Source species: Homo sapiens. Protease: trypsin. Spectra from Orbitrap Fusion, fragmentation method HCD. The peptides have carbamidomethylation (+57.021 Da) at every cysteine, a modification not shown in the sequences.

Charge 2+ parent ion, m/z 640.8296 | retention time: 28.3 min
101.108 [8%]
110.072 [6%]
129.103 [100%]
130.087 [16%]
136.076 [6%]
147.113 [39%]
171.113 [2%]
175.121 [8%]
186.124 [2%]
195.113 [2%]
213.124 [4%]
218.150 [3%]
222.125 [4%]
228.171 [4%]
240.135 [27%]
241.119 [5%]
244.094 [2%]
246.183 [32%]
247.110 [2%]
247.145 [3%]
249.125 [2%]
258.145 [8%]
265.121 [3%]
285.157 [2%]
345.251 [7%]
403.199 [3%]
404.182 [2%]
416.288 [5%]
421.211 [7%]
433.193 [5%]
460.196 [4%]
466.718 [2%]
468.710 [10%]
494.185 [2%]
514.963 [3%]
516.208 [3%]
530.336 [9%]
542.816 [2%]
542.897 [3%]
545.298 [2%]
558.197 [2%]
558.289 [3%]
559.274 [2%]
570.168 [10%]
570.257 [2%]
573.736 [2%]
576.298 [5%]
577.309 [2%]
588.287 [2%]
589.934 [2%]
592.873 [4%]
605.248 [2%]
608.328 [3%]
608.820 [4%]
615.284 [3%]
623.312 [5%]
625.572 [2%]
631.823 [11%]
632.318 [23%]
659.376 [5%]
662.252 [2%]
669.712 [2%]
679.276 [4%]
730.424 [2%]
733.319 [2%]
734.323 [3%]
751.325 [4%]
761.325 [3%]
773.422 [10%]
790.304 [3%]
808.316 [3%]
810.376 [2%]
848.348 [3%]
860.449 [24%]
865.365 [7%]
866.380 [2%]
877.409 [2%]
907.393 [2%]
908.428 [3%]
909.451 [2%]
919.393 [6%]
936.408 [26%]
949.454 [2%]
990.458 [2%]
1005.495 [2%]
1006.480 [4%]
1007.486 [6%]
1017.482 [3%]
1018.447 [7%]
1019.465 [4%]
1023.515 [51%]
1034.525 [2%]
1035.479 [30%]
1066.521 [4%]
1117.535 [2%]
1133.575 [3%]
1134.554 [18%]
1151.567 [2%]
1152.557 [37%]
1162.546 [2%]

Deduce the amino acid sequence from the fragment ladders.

Precursor record: m/z 640.8296 | charge 2+ | neutral mass 1279.645 Da.

y fragments, read from the C-terminus, starting with one water and one proton (19.018):
y1 147.113: +128.095 = K
y2 246.183: +99.070 = V
y3 345.251: +99.068 = V
y4 416.288: +71.037 = A
y5 530.336: +114.048 = N
y6 659.376: +129.040 = E
y7 773.422: +114.046 = N
y8 860.449: +87.027 = S
y9 1023.515: +163.066 = Y
y10 1152.557: +129.042 = E
The gap from the last y ion to the whole peptide (MH+) is 128.09, which corresponds to K

From a start of one proton (1.007), the b ions read from the N-terminal end:
b2 258.145: +257.138 = a gap that fits E + K, or R + T (order open)
b3 421.211: +163.066 = Y
b ion 751.325: +330.114 = a stretch of undetermined residues
b ion 865.365: +114.040 = N
b ion 936.408: +71.043 = A
b ion 1035.479: +99.071 = V
b ion 1134.554: +99.075 = V
Last b ion to MH+ minus water: 128.09 = K

The matching sequence is KEYSNENAVVK, which has a calculated mass of 1279.641 Da.

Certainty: 99%
Peaks accounted for:
101.108,a1
129.103,y1-H2O
130.087,y1-NH3
136.076,imm Y
147.113,y1
171.113,internal AV
228.171,y2-H2O
240.135,b2-H2O
241.119,b2-NH3
244.094,internal NE
246.183,y2
258.145,b2
285.157,internal NAV
345.251,y3
403.199,b3-H2O
404.182,b3-NH3
416.288,y4
421.211,b3
433.193,b7++
460.196,b8-NH3++
468.710,b8++
530.336,y5
631.823,precursor-H2O++
632.318,precursor-NH3++
659.376,y6
733.319,b6-H2O
751.325,b6
773.422,y7
848.348,b7-NH3
860.449,y8
865.365,b7
919.393,b8-NH3
936.408,b8
1005.495,y9-H2O
1006.480,y9-NH3
1007.486,a9
1018.447,b9-NH3
1023.515,y9
1035.479,b9
1134.554,b10
1152.557,y10